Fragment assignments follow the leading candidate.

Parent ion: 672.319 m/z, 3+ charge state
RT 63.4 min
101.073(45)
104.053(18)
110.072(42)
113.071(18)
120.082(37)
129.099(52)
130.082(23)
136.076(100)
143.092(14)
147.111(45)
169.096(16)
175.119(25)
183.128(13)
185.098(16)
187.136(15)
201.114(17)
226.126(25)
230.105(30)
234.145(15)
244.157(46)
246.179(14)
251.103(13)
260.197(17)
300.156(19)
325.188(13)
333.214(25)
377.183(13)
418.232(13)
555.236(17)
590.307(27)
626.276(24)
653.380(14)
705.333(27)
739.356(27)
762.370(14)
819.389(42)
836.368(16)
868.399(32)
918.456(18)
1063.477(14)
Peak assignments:
- 147.111: y1+
- 418.232: y4+
- 590.307: y6+
- 705.333: y7+
- 819.389: y8+
- 918.456: y9+
- 555.236: b6+
- 626.276: b7+
- 739.356: b8+
- 868.399: b9+
- 104.053: immonium M
- 110.072: immonium H
Interpretation: GMASHAALETQVNDATEAAK (confidence 99%)
Elemental formula: C82H135N25O32S
Calculated monoisotopic mass: 2013.9426 Da
Matched intensity: 33%
Precursor neutral mass: 2013.935 Da
Order not shown by the fragments: G1-A6, T10-Q11, A15-T16, E17-A19

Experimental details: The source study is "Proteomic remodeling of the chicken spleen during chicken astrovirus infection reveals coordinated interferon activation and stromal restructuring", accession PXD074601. The sample analysed here came from Gallus gallus. Enzymatic digestion was performed using trypsin. The experiment used Q Exactive as its mass spectrometer.